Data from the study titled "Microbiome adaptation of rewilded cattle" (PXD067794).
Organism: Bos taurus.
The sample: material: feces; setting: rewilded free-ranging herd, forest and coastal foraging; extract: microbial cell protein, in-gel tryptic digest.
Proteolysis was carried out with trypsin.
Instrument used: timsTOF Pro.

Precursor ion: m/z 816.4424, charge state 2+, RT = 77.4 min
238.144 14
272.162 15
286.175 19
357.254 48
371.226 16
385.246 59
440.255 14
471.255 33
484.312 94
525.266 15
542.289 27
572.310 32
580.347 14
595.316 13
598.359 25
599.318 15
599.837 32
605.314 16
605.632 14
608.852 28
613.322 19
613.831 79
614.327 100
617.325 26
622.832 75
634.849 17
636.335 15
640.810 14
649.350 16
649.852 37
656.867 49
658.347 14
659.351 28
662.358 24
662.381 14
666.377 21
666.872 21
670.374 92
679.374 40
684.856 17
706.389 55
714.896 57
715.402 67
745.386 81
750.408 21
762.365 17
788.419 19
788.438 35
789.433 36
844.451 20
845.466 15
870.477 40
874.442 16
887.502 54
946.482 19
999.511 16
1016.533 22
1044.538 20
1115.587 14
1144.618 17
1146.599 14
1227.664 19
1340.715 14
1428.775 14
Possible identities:
1) VTALVNW[Trp->Kynurenin]VQQTLAAN (very likely, 90%)
Molecular formula: C72H118N20O23
Calculated monoisotopic mass: 1630.8679 Da
Intensity explained: 30%
Bonds covered: 8 of 14
Measured neutral mass: 1630.870 Da
Order taken from the database: V1-A3, Q10-A13, A14-N15
Ion assignments:
272.162 → b3
286.175 → int. TAL
385.246 → b4
471.255 → y5-18
484.312 → b5
580.347 → b6-18
598.359 → b6
599.318 → y6-18
617.325 → y6
745.386 → y7
788.438 → b7
844.451 → y8
870.477 → b8-17
887.502 → b8
1016.533 → y9-18
1340.715 → b12-17
1428.775 → b13